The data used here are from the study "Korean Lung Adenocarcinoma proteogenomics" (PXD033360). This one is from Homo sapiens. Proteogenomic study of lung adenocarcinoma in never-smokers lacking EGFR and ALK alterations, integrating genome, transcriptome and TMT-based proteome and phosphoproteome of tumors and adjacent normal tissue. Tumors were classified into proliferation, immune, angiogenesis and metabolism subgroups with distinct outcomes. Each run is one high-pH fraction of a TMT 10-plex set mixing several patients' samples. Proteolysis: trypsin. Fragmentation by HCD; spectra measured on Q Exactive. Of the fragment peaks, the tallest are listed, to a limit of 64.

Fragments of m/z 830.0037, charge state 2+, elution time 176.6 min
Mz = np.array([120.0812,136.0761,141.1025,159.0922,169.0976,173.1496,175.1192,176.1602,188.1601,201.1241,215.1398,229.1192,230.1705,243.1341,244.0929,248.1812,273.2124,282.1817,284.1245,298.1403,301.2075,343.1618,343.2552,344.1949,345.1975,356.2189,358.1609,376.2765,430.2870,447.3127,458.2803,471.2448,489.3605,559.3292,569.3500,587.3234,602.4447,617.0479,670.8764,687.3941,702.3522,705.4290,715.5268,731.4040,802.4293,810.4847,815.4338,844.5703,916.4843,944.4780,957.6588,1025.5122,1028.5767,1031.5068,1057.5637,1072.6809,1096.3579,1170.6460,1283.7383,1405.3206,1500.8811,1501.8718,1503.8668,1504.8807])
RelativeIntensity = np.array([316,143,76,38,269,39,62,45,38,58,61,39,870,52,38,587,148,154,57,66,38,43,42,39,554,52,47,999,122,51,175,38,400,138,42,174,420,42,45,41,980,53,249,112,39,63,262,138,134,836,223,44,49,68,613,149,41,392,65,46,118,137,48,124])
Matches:
1) [TMT6plex]-DLEDLQ[Deamidated]ILIK[TMT6plex] (very strong, 99%)
Modifications: a TMT 6/10/11-plex tag on the N-terminus, deamidation on Q6 and a TMT 6/10/11-plex tag on K10 | Theoretical neutral mass: 1657.9908 Da | Precursor error: +1.2 ppm | Intensity explained: 71% | Source protein: Aconitate hydratase, mitochondrial (ACO2, Q99798) | Position in protein: 578-587 | Precursor neutral mass: 1657.993 Da
Fragment annotation:
376.28 → y1
489.36 → y2
602.44 → y3
715.53 → y4
844.57 → y5
957.66 → y6
1072.68 → y7
345.20 → b1
458.28 → b2
587.32 → b3
702.35 → b4
815.43 → b5
944.48 → b6
1057.56 → b7
1170.65 → b8
1283.74 → b9
430.29 → a2
559.33 → a3
916.48 → a6
201.12 → internal DL-CO
215.14 → internal LE-CO
229.12 → internal DL
243.13 → internal LE
356.22 → internal LQ[Deamidated]I
358.16 → internal LED
471.24 → internal LEDL
230.17 → tag ion